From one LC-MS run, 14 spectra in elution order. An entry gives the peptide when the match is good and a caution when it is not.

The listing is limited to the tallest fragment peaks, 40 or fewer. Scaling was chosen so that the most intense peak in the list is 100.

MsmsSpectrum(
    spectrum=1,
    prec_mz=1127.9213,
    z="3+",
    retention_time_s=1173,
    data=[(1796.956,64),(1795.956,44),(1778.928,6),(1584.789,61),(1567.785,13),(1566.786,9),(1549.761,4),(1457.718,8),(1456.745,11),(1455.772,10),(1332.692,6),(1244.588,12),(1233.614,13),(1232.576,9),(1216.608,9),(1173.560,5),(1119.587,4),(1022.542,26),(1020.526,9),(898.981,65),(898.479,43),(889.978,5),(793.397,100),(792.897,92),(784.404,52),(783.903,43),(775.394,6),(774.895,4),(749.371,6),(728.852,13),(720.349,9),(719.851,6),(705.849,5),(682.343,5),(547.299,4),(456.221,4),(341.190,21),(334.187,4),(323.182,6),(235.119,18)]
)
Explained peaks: no ion series assigned
Potential peptides: unassigned
Neutral mass: 3380.742 Da

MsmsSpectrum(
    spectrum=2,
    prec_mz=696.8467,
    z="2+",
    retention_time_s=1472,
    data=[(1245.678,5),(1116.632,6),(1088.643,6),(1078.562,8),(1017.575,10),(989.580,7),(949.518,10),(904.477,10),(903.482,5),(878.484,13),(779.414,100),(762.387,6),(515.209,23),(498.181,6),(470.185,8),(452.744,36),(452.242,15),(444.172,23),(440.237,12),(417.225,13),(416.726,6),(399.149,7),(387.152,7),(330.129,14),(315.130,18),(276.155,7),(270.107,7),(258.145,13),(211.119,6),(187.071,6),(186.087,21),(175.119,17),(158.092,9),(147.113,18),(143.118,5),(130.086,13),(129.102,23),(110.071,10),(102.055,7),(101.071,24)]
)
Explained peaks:
| m/z | ion |
|---|---|
| 175.119 | y_1 +R |
| 440.237 | y_4 +AGH |
| 779.414 | y_7 +PLE |
| 878.484 | y_8 +V |
| 949.518 | y_9 +A |
| 1078.562 | y_10 +E |
| 186.087 | b_2 +[Carbamidomethyl]-AG |
| 315.130 | b_3 +E |
| 444.172 | b_4 +E |
| 515.209 | b_5 +A |
| 762.387 | y_7-NH3 |
| 101.071 | a_1 |
| 158.092 | a_2 |
| 187.071 | int. GE |
| 330.129 | int. EEA |
| 387.152 | int. GEEA |
| 102.055 | immonium E |
| 110.071 | immonium H |
Potential peptides:
- [Carbamidomethyl]-AGEEAVPLEAGHR [70%]
Neutral mass: 1391.679 Da

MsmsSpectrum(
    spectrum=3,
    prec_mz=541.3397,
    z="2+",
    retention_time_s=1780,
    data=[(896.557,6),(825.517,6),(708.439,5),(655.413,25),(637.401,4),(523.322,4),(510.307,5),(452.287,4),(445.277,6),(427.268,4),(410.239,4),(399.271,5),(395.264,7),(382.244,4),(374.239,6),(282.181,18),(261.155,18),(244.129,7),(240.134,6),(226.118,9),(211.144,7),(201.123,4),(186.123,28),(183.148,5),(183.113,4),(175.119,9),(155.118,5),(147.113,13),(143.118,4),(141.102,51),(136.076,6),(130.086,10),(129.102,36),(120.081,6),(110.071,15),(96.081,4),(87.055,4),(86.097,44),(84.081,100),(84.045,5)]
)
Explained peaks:
| m/z | ion |
|---|---|
| 147.113 | y_1 +K |
| 261.155 | y_2 +N |
| 374.239 | y_3 +L |
| 445.277 | y_4 +A |
| 655.413 | y_6 +PL |
| 825.517 | y_8 +GI |
| 896.557 | y_9 +A |
| 186.123 | b_1 +[Carbamidomethyl]-K |
| 427.268 | b_4 +AGI |
| 637.401 | b_6 +PL |
| 708.439 | b_7 +A |
| 129.102 | y_1-H2O |
| 130.086 | y_1-NH3 |
| 244.129 | y_2-NH3 |
| 240.134 | b_2-NH3 |
| 410.239 | b_4-NH3 |
| 399.271 | a_4 |
| 282.181 | int. PLA |
| 395.264 | int. IPLA |
| 84.081 | immonium K-NH3 |
| 86.097 | immonium L/I |
| 87.055 | immonium N |
Potential peptides:
- [Carbamidomethyl]-KAGIPLALNK [70%]
- K[Carbamidomethyl]AGIPLALNK [20%]
Too few site-determining ions to place the modification firmly.
Source protein: dTDP-4-dehydrorhamnose reductase (rfbD, P37760); Neutral mass: 1080.665 Da

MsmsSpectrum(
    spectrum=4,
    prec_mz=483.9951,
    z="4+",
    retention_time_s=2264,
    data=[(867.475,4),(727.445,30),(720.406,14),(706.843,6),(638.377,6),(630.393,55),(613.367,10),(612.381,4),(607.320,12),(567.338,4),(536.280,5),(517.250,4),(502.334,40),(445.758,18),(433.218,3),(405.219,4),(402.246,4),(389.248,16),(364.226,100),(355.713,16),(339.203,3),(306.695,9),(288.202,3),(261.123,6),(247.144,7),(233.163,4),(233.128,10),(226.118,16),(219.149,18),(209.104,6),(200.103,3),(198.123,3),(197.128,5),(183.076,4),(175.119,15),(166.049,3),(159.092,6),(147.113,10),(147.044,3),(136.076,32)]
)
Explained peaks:
| m/z | ion |
|---|---|
| 147.113 | y_1 +K |
| 706.843 | y_10^2 |
| 517.250 | y_11^3 +H |
| 200.103 | b_2 +AQ |
| 183.076 | b_2-NH3 |
| 136.076 | immonium Y |
Potential peptides:
- AQIAHFFEH[Carbamidomethyl]YKDLEK [20%]
- AQIAHFFEHYK[Carbamidomethyl]DLEK [5%]
Too few site-determining ions to place the modification firmly.
Neutral mass: 1931.951 Da

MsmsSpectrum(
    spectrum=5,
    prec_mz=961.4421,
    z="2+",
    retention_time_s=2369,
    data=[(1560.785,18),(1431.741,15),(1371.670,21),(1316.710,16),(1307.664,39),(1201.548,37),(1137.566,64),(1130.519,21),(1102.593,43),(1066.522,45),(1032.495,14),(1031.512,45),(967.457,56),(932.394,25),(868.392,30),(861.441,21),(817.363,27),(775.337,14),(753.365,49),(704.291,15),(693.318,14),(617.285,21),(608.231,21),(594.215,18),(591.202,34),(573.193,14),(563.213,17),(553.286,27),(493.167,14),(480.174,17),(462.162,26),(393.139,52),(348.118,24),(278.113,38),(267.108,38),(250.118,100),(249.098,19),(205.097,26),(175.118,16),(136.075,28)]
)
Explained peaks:
| m/z | ion |
|---|---|
| 175.118 | y_1 +R |
| 617.285 | y_5 |
| 817.363 | y_7 +AE |
| 932.394 | y_8 +D |
| 1130.519 | y_10 +VV |
| 1201.548 | y_11 +A |
| 1371.670 | y_13 +GL |
| 278.113 | b_2 +[Carbamidomethyl]-GY |
| 393.139 | b_3 +D |
| 480.174 | b_4 +S |
| 608.231 | b_6 +AG |
| 553.286 | y_5-CH4SO |
| 753.365 | y_7-CH4SO |
| 868.392 | y_8-CH4SO |
| 967.457 | y_9-CH4SO |
| 1066.522 | y_10-CH4SO |
| 1137.566 | y_11-CH4SO |
| 1307.664 | y_13-CH4SO |
| 462.162 | b_4-H2O |
| 250.118 | a_2 |
| 136.075 | immonium Y |
Potential peptides:
- [Carbamidomethyl]-GYDSAGLAVVDAEGHM[Oxidation]TR [60%]
Neutral mass: 1920.870 Da

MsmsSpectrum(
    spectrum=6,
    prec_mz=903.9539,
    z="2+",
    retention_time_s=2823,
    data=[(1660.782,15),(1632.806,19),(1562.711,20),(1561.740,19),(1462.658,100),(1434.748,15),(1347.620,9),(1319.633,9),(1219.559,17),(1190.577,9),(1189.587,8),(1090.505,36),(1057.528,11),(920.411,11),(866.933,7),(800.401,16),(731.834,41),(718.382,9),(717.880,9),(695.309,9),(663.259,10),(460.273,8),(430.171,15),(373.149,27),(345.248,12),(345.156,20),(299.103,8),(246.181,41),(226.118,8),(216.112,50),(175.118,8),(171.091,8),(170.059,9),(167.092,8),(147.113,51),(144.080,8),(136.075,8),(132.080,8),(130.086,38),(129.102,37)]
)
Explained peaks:
| m/z | ion |
|---|---|
| 147.113 | y_1 +K |
| 246.181 | y_2 +V |
| 345.248 | y_3 +V |
| 460.273 | y_4 +D |
| 1434.748 | y_13 |
| 717.880 | y_13^2 |
| 373.149 | b_2 +[Carbamidomethyl]-WE |
| 430.171 | b_3 +G |
| 800.401 | b_6 +ITR |
| 1347.620 | b_11 |
| 1462.658 | b_12 +D |
| 731.834 | b_12^2 |
| 1561.740 | b_13 +V |
| 1660.782 | b_14 +V |
| 129.102 | y_1-H2O |
| 130.086 | y_1-NH3 |
| 216.112 | a_1 |
| 345.156 | a_2 |
| 1319.633 | a_11 |
| 1632.806 | a_14 |
| 663.259 | int. PYSAED |
| 136.075 | immonium Y |
| 718.382 | y_13^2 M+1 |
Potential peptides:
- [Carbamidomethyl]-WEGITRPYSAEDVVK [60%]
- WE[Carbamidomethyl]GITRPYSAEDVVK [10%]
Too few site-determining ions to place the modification firmly.
Neutral mass: 1805.893 Da

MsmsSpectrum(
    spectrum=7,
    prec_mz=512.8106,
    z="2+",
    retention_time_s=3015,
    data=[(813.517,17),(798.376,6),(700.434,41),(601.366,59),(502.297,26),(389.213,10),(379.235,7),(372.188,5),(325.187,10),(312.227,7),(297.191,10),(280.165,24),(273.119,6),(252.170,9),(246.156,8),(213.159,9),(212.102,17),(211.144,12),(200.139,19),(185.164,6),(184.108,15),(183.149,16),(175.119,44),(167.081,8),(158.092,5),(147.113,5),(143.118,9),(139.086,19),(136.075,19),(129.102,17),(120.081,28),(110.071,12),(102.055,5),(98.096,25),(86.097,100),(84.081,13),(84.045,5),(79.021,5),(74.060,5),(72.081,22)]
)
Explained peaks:
| m/z | ion |
|---|---|
| 175.119 | y_1 +R |
| 389.213 | y_3 +VD |
| 502.297 | y_4 +L |
| 601.366 | y_5 +V |
| 700.434 | y_6 +V |
| 813.517 | y_7 +L |
| 212.102 | b_2 +[Carbamidomethyl]-GP |
| 325.187 | b_3 +L |
| 158.092 | y_1-NH3 |
| 273.119 | y_2-NH3 |
| 372.188 | y_3-NH3 |
| 184.108 | a_2 |
| 297.191 | a_3 |
| 183.149 | int. PL-CO |
| 185.164 | int. LV-CO |
| 211.144 | int. PL |
| 213.159 | int. LV |
| 312.227 | int. LVV |
| 72.081 | immonium V |
| 86.097 | immonium L/I |
Potential peptides:
- [Carbamidomethyl]-GPLVVLVDR [70%]
Neutral mass: 1023.607 Da

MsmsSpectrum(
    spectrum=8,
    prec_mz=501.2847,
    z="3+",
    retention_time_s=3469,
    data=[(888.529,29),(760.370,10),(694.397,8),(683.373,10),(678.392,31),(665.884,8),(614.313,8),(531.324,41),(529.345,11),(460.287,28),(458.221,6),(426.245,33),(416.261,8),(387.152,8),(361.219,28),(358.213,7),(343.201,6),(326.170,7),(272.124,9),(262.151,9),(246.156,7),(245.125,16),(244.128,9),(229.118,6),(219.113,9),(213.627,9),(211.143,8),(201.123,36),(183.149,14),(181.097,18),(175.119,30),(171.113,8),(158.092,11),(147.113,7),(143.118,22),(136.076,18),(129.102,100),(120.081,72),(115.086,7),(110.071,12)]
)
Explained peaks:
| m/z | ion |
|---|---|
| 175.119 | y_1 +R |
| 262.151 | y_2 +S |
| 361.219 | y_3 +V |
| 460.287 | y_4 +V |
| 531.324 | y_5 +A |
| 678.392 | y_6 +F |
| 888.529 | y_8 +PL |
| 272.124 | b_2 +[Carbamidomethyl]-VD |
| 387.152 | b_3 +D |
| 614.313 | b_5 +KV |
| 158.092 | y_1-NH3 |
| 245.125 | y_2-NH3 |
| 129.102 | a_1 |
| 244.128 | a_2 |
| 143.118 | int. AV-CO |
| 171.113 | int. AV |
| 183.149 | int. PL-CO |
| 211.143 | int. PL |
| 219.113 | int. FA |
| 358.213 | int. PLF |
| 458.221 | int. DDKV |
| 120.081 | immonium F |
Potential peptides:
- [Carbamidomethyl]-VDDKVPLFAVVSR [70%]
Neutral mass: 1500.832 Da

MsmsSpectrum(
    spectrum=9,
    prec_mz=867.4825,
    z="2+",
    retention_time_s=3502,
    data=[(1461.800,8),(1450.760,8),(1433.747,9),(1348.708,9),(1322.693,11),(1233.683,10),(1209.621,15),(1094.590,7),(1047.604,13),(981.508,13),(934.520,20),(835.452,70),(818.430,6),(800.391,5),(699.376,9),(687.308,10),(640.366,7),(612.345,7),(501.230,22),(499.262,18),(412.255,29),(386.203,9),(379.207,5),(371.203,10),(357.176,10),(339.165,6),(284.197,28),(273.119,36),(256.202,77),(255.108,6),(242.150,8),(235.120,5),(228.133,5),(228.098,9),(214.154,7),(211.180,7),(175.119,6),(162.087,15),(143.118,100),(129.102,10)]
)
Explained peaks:
| m/z | ion |
|---|---|
| 371.203 | y_3 +HSK |
| 499.262 | y_5 +GA |
| 612.345 | y_6 +I |
| 699.376 | y_7 +S |
| 981.508 | y_10 +NPA |
| 1094.590 | y_11 +I |
| 1209.621 | y_12 +D |
| 1322.693 | y_13 +I |
| 1450.760 | y_14 +Q |
| 284.197 | b_2 +[Carbamidomethyl]-II |
| 412.255 | b_3 +Q |
| 640.366 | b_5 +ID |
| 129.102 | y_1-H2O |
| 1433.747 | y_14-NH3 |
| 143.118 | a_1 |
| 256.202 | a_2 |
| 214.154 | int. IQ-CO |
| 228.133 | int. IN |
| 242.150 | int. IQ |
| 357.176 | int. QID |
| 379.207 | int. IGAH |
Potential peptides:
- [Carbamidomethyl]-IIQIDINPASIGAHSK [60%]
Neutral mass: 1732.950 Da

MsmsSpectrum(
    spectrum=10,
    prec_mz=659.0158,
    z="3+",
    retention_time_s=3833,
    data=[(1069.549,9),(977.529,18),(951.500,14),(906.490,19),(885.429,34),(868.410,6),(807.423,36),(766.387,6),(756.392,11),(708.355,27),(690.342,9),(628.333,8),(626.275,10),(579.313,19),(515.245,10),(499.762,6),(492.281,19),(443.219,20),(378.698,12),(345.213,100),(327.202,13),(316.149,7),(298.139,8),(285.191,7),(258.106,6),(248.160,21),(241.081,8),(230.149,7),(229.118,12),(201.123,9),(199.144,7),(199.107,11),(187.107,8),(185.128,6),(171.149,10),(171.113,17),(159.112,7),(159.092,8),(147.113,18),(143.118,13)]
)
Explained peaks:
| m/z | ion |
|---|---|
| 147.113 | y_1 +K |
| 248.160 | y_2 +T |
| 345.213 | y_3 +P |
| 492.281 | y_4 +F |
| 579.313 | y_5 +S |
| 708.355 | y_6 +E |
| 807.423 | y_7 +V |
| 906.490 | y_8 +V |
| 977.529 | y_9 +A |
| 285.191 | b_2 +[Carbamidomethyl]-VK |
| 515.245 | b_4 +DD |
| 628.333 | b_5 +L |
| 756.392 | b_6 +Q |
| 378.698 | b_6^2 |
| 885.429 | b_7 +E |
| 443.219 | b_7^2 |
| 499.762 | b_8^2 +L |
| 1069.549 | b_9 +A |
| 230.149 | y_2-H2O |
| 327.202 | y_3-H2O |
| 690.342 | y_6-H2O |
| 868.410 | b_7-NH3 |
| 143.118 | int. AV-CO |
| 171.113 | int. AV |
| 171.149 | int. VV-CO |
| 185.128 | int. LA |
| 199.107 | int. PT |
| 199.144 | int. VV |
| 201.123 | int. DL-CO |
| 229.118 | int. DL |
| 258.106 | int. QE |
| 298.139 | int. VES-H2O |
| 316.149 | int. VES |
Potential peptides:
- [Carbamidomethyl]-VKDDLQELAVVESFPTK [65%]
- VK[Carbamidomethyl]DDLQELAVVESFPTK [5%]
Too few site-determining ions to place the modification firmly.
Neutral mass: 1974.026 Da

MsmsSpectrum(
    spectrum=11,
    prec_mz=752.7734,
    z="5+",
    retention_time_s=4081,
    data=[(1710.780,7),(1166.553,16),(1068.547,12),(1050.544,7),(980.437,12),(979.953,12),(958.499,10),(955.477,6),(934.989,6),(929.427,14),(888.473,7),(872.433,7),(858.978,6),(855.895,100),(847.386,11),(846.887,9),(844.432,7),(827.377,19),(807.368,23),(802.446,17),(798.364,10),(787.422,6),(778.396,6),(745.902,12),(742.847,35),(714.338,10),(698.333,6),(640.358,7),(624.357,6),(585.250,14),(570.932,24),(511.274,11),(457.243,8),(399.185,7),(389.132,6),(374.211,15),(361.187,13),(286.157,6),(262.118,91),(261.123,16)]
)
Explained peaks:
| m/z | ion |
|---|---|
| 374.211 | y_3 +AQR |
| 511.274 | y_4 +H |
| 624.357 | y_5 +L |
| 787.422 | y_6 +Y |
| 888.473 | y_7 +T |
| 714.338 | y_11^2 |
| 742.847 | y_12^2 +G |
| 807.368 | y_13^2 +E |
| 1710.780 | y_14 +P |
| 855.895 | y_14^2 |
| 570.932 | y_14^3 |
| 929.427 | y_15^2 +F |
| 979.953 | y_16^2 +T |
| 1166.553 | y_19^2 +PYI |
| 262.118 | b_2 +FN |
| 361.187 | b_3 +V |
| 798.364 | y_13-H2O^2 |
| 846.887 | y_14-H2O^2 |
| 847.386 | y_14-NH3^2 |
| 261.123 | int. PY |
| 389.132 | int. SDAD |
| 399.185 | int. PVSD |
| 585.250 | int. PVSDAD |
Potential peptides:
- FNVPVSDADIEKLPYITFPEGSEEH[Carbamidomethyl]TYLHAQR [30%]
Neutral mass: 3758.831 Da

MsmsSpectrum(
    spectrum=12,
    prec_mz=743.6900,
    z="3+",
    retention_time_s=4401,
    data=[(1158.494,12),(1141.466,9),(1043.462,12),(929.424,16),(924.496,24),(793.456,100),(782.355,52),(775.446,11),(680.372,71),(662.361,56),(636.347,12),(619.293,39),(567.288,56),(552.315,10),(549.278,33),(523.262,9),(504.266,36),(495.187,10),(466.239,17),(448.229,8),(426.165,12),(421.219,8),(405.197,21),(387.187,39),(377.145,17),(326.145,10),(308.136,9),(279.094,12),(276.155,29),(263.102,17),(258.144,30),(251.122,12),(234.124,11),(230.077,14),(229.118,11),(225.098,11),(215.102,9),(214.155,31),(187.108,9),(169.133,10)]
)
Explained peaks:
| m/z | ion |
|---|---|
| 276.155 | y_2 +EK |
| 405.197 | y_3 +E |
| 504.266 | y_4 +V |
| 619.293 | y_5 +D |
| 782.355 | y_6 +Y |
| 929.424 | y_7 +F |
| 1043.462 | y_8 +N |
| 1158.494 | y_9 +D |
| 466.239 | b_4 |
| 567.288 | b_5 +T |
| 680.372 | b_6 +L |
| 793.456 | b_7 +L |
| 924.496 | b_8 +M |
| 258.144 | y_2-H2O |
| 387.187 | y_3-H2O |
| 1141.466 | y_9-NH3 |
| 448.229 | b_4-H2O |
| 549.278 | b_5-H2O |
| 662.361 | b_6-H2O |
| 775.446 | b_7-H2O |
| 214.155 | a_2 |
| 187.108 | int. DV-CO |
| 215.102 | int. DV |
| 225.098 | int. SH |
| 229.118 | int. VE |
| 230.077 | int. DN |
| 263.102 | int. FD |
| 308.136 | int. SHT-H2O |
| 326.145 | int. SHT |
| 377.145 | int. FDN |
| 426.165 | int. FYD |
Potential peptides:
- [Carbamidomethyl]-ALSHTLLMFDNFYDVEEK [70%]
Neutral mass: 2228.048 Da

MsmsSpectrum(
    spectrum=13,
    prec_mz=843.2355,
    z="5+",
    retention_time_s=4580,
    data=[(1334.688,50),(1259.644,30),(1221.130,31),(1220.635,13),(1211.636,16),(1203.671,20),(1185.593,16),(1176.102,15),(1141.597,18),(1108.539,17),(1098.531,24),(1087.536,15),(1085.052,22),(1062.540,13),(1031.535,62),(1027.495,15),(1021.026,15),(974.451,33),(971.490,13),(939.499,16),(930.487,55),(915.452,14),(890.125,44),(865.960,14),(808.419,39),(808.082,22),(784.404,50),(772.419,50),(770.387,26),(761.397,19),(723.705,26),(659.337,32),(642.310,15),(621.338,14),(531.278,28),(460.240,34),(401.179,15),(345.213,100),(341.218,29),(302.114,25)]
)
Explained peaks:
| m/z | ion |
|---|---|
| 345.213 | y_3 +PTK |
| 460.240 | y_4 +D |
| 531.278 | y_5 +A |
| 659.337 | y_6 +Q |
| 772.419 | y_7 +L |
| 930.487 | y_9 +SA |
| 1031.535 | y_10 +T |
| 1259.644 | y_12 +DI |
| 341.218 | b_3 +NII |
| 865.960 | b_15^2 |
| 939.499 | b_16^2 +F |
| 1021.026 | b_17^2 +Y |
| 1085.052 | b_18^2 +Q |
| 723.705 | b_18^3 |
| 1141.597 | b_19^2 +L |
| 761.397 | b_19^3 |
| 1220.635 | b_21^2 +SA |
| 1334.688 | b_23^2 +LD |
| 890.125 | b_23^3 |
| 642.310 | y_6-NH3 |
| 1176.102 | b_20-H2O^2 |
| 1211.636 | b_21-H2O^2 |
| 302.114 | int. DW |
| 401.179 | int. DWV |
| 1221.130 | b_21^2 M+1 |
Potential peptides:
- NIILAAH[Carbamidomethyl]TTHDHIVHFYQLSALDWVDITSALQADPTK [10%]
- NIILAAHTTHDH[Carbamidomethyl]IVHFYQLSALDWVDITSALQADPTK [10%]
- NIILAAHTTHDHIVH[Carbamidomethyl]FYQLSALDWVDITSALQADPTK [10%]
- NIILAAHTTH[Carbamidomethyl]DHIVHFYQLSALDWVDITSALQADPTK [10%]
Too few site-determining ions to place the modification firmly.
Neutral mass: 4211.141 Da

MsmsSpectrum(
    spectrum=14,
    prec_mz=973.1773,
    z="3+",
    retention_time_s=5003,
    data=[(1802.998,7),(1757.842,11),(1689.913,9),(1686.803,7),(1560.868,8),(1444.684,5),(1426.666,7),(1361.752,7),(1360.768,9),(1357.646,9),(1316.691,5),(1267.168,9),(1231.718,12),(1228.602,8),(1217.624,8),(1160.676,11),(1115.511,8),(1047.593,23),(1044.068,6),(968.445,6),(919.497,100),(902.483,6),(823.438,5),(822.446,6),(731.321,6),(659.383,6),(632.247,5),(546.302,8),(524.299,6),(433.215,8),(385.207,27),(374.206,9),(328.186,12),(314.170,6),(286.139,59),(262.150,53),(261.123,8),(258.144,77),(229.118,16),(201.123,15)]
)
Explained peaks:
| m/z | ion |
|---|---|
| 262.150 | y_2 +SR |
| 433.215 | y_4 +GN |
| 546.302 | y_5 +I |
| 659.383 | y_6 +I |
| 822.446 | y_7 +Y |
| 919.497 | y_8 +P |
| 1047.593 | y_9 +K |
| 524.299 | y_9^2 |
| 1160.676 | y_10 +I |
| 1231.718 | y_11 +A |
| 1360.768 | y_12 +E |
| 1560.868 | y_14 +SL |
| 1689.913 | y_15 +E |
| 1802.998 | y_16 +I |
| 1044.068 | y_18^2 +HF |
| 1217.624 | y_21^2 +DMT |
| 1267.168 | y_22^2 +V |
| 1316.691 | y_23^2 +V |
| 286.139 | b_2 +[Carbamidomethyl]-DL |
| 385.207 | b_3 +V |
| 968.445 | b_8 |
| 1115.511 | b_9 +F |
| 1228.602 | b_10 +I |
| 1357.646 | b_11 +E |
| 1444.684 | b_12 +S |
| 1686.803 | b_14 +LE |
| 1757.842 | b_15 +A |
| 1426.666 | b_12-H2O |
| 258.144 | a_2 |
| 201.123 | int. SL |
| 261.123 | int. PY |
| 314.170 | int. VVD |
| 374.206 | int. PYI |
Potential peptides:
- [Carbamidomethyl]-DLVVDMTHFIESLEAIKPYIIGNSR [65%]
- D[Carbamidomethyl]LVVDMTHFIESLEAIKPYIIGNSR [5%]
Too few site-determining ions to place the modification firmly.
Neutral mass: 2916.510 Da

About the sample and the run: Taxonomy: Escherichia coli. Digested with trypsin. Data were collected with HCD fragmentation on Q Exactive.